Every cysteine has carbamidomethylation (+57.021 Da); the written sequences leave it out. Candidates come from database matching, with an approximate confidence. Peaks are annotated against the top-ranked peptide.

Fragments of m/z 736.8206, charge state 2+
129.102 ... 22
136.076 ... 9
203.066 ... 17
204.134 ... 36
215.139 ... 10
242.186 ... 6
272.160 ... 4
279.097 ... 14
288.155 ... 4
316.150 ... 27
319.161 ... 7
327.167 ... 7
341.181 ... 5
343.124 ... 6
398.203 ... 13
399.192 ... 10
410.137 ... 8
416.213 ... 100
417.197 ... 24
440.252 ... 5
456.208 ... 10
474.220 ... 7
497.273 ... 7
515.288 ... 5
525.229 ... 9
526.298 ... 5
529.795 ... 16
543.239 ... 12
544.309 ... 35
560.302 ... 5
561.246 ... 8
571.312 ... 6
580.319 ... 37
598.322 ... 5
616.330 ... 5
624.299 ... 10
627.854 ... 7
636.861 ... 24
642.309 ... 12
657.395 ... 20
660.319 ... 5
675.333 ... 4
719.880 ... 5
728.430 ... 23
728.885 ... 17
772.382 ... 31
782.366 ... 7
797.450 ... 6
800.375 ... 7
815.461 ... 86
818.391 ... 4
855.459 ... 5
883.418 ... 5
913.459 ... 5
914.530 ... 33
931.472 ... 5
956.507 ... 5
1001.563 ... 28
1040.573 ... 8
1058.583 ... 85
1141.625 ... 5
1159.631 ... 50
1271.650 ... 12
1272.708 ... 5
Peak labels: y(1)-H2O at 129.10, Imm-Y at 136.08, b(2) at 279.10, b(3) at 410.14, y(5) at 560.30, y(6) at 675.33, y(7) at 772.38, y(8)-NH3 at 883.42
Putative peptide: YDMYQPN[Deamidated]GEINK [probable, 85%]; else something unlisted [outside chance, 15%]
Modifications: deamidation on N7 | Theoretical neutral mass: 1471.6289 Da | Mass error: -1.6 ppm

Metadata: Derived from Segatella baroniae B14. The protein sample was treated with trypsin for digestion. Setup: Q Exactive HF, HCD.